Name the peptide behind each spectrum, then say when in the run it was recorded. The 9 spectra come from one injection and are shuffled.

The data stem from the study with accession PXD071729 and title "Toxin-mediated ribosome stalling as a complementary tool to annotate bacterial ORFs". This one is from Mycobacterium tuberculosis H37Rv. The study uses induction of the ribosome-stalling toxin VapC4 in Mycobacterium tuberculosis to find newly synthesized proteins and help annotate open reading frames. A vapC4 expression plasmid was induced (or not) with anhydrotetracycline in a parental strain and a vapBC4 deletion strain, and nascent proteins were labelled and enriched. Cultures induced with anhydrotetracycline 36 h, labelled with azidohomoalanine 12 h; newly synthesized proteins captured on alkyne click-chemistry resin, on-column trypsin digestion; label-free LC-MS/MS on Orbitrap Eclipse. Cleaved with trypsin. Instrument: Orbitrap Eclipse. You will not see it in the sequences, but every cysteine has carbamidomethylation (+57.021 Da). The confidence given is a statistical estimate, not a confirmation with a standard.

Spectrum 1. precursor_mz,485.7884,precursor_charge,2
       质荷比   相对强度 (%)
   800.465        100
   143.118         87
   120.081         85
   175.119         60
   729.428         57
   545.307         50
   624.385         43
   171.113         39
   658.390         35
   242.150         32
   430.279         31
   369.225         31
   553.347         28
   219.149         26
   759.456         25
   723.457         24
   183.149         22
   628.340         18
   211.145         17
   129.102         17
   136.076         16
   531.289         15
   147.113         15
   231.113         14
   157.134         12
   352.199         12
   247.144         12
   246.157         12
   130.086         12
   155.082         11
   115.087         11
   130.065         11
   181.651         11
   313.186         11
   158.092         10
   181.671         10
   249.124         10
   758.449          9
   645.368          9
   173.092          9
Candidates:
1. AVAAIDALAR [99%]
Peaks accounted for: 175.119 y1 | 246.157 y2 | 430.279 y4 | 545.307 y5 | 658.390 y6 | 729.428 y7 | 800.465 y8 | 171.113 b2 | 242.150 b3 | 313.186 b4 | 158.092 y1-NH3 | 143.118 a2
tR = 66.8 min

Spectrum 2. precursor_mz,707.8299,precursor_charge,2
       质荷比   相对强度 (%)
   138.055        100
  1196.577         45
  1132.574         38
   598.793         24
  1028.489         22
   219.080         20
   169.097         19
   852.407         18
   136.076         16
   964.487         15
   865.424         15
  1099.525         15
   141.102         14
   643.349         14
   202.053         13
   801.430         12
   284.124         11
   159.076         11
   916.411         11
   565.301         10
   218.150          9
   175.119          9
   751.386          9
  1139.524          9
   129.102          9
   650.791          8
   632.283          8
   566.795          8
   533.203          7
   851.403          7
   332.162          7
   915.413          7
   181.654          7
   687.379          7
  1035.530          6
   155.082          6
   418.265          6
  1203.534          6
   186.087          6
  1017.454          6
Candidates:
1. AM(+15.99)PAYNWM(+15.99)TVAK [99%]
Peaks accounted for: 218.150 y2 | 418.265 y4 | 565.301 y5 | 751.386 y6 | 865.424 y7 | 1028.489 y8 | 1099.525 y9 | 1196.577 y10 | 598.793 y10++ | 219.080 b2 | 129.102 y1-H2O | 687.379 y6-CH4SO | 801.430 y7-CH4SO | 964.487 y8-CH4SO | 1035.530 y9-CH4SO | 1132.574 y10-CH4SO | 566.795 y10-CH4SO++ | 155.082 b2-CH4SO | 332.162 internal PAY | 632.283 internal PAYNW | 136.076 imm. Y
tR = 66.2 min

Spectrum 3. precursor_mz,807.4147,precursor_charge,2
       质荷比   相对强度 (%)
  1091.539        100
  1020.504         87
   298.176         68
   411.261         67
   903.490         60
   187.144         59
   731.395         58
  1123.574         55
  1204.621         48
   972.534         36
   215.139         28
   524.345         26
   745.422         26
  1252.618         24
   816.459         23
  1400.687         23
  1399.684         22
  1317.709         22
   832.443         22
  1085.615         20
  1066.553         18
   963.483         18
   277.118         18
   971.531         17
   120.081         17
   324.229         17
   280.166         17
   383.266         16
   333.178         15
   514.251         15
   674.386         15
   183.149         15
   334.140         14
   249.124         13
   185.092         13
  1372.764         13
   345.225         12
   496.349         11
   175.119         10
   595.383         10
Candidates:
1. TIFEGYSAASIEGIR [99%]
Peaks accounted for: 175.119 y1 | 345.225 y3 | 674.386 y6 | 745.422 y7 | 816.459 y8 | 903.490 y9 | 1066.553 y10 | 1123.574 y11 | 1252.618 y12 | 1399.684 y13 | 215.139 b2 | 187.144 a2 | 334.140 internal FEG | 120.081 imm. F | 1400.687 y13 M+1
Probable co-eluting peptide: SPILLAGMTPTTVDAK (2+), giving 185.092 b2 | 298.176 b3 | 333.178 y3 | 411.261 b4 | 524.345 b5 | 595.383 b6 | 731.395 y7 | 832.443 y8 | 963.483 y9 | 1020.504 y10 | 1091.539 y11 | 1204.621 y12 | 1317.709 y13
tR = 91.6 min

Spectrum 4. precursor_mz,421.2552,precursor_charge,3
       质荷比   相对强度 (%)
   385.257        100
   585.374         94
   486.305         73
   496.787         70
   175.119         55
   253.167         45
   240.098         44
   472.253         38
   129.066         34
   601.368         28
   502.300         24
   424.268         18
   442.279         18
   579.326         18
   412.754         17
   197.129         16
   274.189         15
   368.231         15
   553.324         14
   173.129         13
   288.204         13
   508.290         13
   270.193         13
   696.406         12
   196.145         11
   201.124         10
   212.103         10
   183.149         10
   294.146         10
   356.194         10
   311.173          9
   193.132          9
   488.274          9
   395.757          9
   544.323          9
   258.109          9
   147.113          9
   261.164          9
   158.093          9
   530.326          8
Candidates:
1. LRPGPLRPAER [99%]
Peaks accounted for: 175.119 y1 | 472.253 y4 | 496.787 y9++ | 270.193 b2 | 424.268 b4 | 261.164 b5++ | 395.757 b7++ | 544.323 b10++ | 158.093 y1-NH3 | 488.274 y9-NH3++ | 253.167 b2-NH3
tR = 35.6 min

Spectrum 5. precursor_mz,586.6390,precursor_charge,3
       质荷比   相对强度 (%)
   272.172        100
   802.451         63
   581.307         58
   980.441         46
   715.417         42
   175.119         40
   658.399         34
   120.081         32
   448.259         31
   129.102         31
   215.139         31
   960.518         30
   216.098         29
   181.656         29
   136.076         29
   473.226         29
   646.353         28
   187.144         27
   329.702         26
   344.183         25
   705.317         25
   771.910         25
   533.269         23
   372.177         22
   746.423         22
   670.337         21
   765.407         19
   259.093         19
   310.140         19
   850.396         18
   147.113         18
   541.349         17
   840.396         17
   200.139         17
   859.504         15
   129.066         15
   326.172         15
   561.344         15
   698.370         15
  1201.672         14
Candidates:
1. TNFGHLQSASGPLGLMK [99%]
Peaks accounted for: 147.113 y1 | 448.259 y4 | 561.344 y5 | 658.399 y6 | 329.702 y6++ | 715.417 y7 | 802.451 y8 | 960.518 y10 | 1201.672 y12 | 698.370 y14++ | 771.910 y15++ | 216.098 b2 | 670.337 b6 | 129.102 y1-H2O | 120.081 imm. F
tR = 86.8 min

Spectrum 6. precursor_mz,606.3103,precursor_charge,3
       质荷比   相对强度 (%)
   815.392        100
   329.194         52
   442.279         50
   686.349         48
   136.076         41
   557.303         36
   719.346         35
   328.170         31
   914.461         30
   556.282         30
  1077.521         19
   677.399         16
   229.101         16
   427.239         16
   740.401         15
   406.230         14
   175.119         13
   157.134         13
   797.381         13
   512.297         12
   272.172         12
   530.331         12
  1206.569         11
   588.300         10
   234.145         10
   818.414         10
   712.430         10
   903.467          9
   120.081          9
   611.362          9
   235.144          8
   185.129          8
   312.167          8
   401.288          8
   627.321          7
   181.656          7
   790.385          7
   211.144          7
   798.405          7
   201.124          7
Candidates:
1. IAPMVVEYVEEDIGPR [99%]
Peaks accounted for: 175.119 y1 | 272.172 y2 | 329.194 y3 | 442.279 y4 | 557.303 y5 | 686.349 y6 | 815.392 y7 | 914.461 y8 | 1077.521 y9 | 1206.569 y10 | 185.129 b2 | 512.297 b5 | 611.362 b6 | 740.401 b7 | 903.467 b8 | 312.167 y3-NH3 | 797.381 y7-H2O | 157.134 a2 | 229.101 internal PM | 328.170 internal PMV | 427.239 internal PMVV | 556.282 internal PMVVE | 719.346 internal PMVVEY | 136.076 imm. Y
tR = 104.2 min

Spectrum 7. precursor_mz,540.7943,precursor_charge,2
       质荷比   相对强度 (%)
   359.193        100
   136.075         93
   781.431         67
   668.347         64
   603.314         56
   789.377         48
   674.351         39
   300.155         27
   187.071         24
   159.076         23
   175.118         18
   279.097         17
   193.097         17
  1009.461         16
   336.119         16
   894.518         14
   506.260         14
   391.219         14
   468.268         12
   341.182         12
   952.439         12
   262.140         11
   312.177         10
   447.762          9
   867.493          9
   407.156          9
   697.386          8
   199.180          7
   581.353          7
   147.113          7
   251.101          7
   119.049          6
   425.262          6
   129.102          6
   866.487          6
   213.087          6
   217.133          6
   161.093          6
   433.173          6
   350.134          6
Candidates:
1. DALLENIHR [99%]
Peaks accounted for: 175.118 y1 | 312.177 y2 | 425.262 y3 | 668.347 y5 | 781.431 y6 | 391.219 y6++ | 894.518 y7 | 447.762 y7++ | 187.071 b2 | 300.155 b3 | 159.076 a2
Probable co-eluting peptide: AGYDAPFPDK (2+), giving 147.113 y1 | 262.140 y2 | 359.193 y3 | 407.156 b4 | 506.260 y4 | 603.314 y5 | 674.351 y6 | 789.377 y7 | 952.439 y8 | 1009.461 y9
tR = 57.4 min

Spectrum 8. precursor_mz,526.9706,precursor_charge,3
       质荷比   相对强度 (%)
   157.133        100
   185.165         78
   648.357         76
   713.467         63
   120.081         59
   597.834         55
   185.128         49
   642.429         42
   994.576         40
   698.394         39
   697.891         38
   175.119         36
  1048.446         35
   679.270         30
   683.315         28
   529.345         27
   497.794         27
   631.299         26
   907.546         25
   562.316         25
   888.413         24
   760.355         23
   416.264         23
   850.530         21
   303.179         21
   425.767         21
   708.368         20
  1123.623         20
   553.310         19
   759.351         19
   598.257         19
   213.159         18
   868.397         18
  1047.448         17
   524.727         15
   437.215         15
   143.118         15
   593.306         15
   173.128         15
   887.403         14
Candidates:
1. ALVTAESGHALLLGAR [99%]
Peaks accounted for: 175.119 y1 | 303.179 y3 | 416.264 y4 | 529.345 y5 | 642.429 y6 | 713.467 y7 | 850.530 y8 | 425.767 y8++ | 907.546 y9 | 994.576 y10 | 497.794 y10++ | 1123.623 y11 | 562.316 y11++ | 597.834 y12++ | 648.357 y13++ | 697.891 y14++ | 185.128 b2 | 553.310 y11-H2O++ | 157.133 a2 | 698.394 y14++ M+1
Probable co-eluting peptide: LVGLFCQQGHFDR (3+), giving 213.159 b2 | 437.215 y3 | 631.299 y5 | 759.351 y6 | 1047.448 y8
tR = 77.7 min

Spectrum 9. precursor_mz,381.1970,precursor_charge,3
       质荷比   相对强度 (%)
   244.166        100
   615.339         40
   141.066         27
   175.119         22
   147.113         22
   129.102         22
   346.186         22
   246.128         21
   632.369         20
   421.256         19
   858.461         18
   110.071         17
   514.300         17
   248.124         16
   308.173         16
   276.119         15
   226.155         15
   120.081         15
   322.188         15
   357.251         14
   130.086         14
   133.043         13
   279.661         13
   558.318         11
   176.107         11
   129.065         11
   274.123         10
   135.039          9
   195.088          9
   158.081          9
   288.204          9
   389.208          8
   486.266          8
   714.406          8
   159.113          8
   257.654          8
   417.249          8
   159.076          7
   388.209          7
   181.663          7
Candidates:
1. ADPGSVGHVFR [99%]
Peaks accounted for: 175.119 y1 | 322.188 y2 | 421.256 y3 | 558.318 y4 | 279.661 y4++ | 615.339 y5 | 308.173 y5++ | 714.406 y6 | 858.461 y8 | 159.076 a2 | 110.071 imm. H | 120.081 imm. F
tR = 48.5 min